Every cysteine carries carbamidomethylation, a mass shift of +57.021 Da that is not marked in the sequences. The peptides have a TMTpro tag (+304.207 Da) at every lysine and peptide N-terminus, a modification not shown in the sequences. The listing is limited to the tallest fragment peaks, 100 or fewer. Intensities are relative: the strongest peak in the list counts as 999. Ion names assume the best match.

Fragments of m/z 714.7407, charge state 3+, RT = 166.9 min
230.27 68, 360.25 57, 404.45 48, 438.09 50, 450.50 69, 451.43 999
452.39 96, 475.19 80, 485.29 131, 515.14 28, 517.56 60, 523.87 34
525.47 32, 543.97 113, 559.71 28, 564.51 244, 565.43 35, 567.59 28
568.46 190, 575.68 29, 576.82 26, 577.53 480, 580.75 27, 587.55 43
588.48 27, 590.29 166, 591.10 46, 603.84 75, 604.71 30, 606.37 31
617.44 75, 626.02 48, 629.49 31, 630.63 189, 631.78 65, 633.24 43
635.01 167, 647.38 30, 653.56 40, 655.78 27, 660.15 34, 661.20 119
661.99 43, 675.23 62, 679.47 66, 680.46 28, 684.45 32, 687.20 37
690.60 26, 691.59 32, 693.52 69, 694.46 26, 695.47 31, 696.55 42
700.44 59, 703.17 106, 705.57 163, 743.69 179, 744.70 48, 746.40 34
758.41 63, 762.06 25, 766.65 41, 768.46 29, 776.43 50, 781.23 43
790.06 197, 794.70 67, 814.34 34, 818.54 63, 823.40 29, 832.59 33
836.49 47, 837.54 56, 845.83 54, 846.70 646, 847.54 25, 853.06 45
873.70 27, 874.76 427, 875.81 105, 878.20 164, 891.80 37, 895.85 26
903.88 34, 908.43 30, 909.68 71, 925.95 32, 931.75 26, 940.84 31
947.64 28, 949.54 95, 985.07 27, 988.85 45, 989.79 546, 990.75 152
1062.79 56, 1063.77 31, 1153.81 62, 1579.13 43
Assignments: {"y(1)": 451.43, "b(12)(2+)": 846.70, "b(6)": 989.79, "y(7)(2+)": 577.53, "b(5)": 874.76, "y(2)": 564.51, "b(11)(2+)": 790.06, "y(7)-18(2+)": 568.46, "b(3)": 630.63, "b(4)": 743.69, "y(8)(2+)": 635.01, "b(6) M+1": 990.75, "b(7)(2+)": 543.97, "b(5) M+1": 875.81, "y(1) M+1": 452.39, "y(5)": 909.68, "y(4)": 794.70, "b(3) M+1": 631.78, "y(7)": 1153.81, "b(2)": 517.56, "y(9)(2+)": 700.44, "b(4) M+1": 744.70, "b(1)": 404.45, "y(2) M+1": 565.43}
Best match: VIILMDPFDDDLK 99%
Mods: only the fixed ones
Precursor mass error: +3.0 ppm
Explained intensity: 58%
Bonds covered: 11 of 12
Stretches of unproven order: none

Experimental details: The sample was obtained from Homo sapiens. Human cancer cells treated with alkynylated stereoprobes; labelled proteins enriched and analysed by multiplexed chemoproteomic LC-MS/MS on Orbitrap Fusion/Eclipse. Conditions of this sample: strain: Ramos; material: cells. Proteins were digested with trypsin. Fragmentation by CID. MS2 resolution: low (0.5 m/z tolerance).